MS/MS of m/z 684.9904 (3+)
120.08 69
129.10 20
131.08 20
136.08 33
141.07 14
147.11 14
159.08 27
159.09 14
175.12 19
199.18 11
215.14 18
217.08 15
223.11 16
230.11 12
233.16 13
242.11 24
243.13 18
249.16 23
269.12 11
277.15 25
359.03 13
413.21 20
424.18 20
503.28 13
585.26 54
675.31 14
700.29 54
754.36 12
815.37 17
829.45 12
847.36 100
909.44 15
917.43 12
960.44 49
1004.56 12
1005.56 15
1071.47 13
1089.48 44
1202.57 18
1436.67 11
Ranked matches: unassigned
Measured neutral mass: 2051.949 Da

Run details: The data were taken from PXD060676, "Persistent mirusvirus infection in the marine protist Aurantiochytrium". The sample: organism: Aurantiochytrium limacinum; strain: ATCC MYA-1381. The protease here was trypsin. Spectra from Orbitrap Fusion Lumos, fragmentation method HCD.